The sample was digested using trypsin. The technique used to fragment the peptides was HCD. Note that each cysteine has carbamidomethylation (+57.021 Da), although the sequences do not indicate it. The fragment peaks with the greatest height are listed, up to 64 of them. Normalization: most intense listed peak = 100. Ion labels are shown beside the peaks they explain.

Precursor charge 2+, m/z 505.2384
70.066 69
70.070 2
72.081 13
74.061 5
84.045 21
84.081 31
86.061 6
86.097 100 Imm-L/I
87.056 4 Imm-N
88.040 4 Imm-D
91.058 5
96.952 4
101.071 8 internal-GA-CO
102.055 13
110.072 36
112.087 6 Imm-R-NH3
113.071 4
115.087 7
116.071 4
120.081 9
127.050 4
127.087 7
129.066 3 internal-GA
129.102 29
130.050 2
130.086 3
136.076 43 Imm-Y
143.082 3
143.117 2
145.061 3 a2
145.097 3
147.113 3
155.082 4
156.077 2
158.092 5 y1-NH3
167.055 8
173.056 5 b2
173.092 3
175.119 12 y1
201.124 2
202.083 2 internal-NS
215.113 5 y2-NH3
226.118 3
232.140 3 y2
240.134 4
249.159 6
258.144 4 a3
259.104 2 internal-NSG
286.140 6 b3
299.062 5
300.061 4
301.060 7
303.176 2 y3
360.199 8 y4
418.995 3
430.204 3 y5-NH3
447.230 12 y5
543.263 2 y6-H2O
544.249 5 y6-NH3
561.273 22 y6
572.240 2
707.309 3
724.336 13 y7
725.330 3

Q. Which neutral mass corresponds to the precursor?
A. (m/z − 1.00728) × 2 = 1008.462 Da.

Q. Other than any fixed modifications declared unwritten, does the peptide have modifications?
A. Modifications to report: none.

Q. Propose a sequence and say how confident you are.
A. GDLYNSGAGR
Confidence in the match: 0.99

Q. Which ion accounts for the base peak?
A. The peak at m/z 86.097 belongs to Imm-L/I, i.e. the immonium ion of leucine or isoleucine.

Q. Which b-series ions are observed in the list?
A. b2 and b3.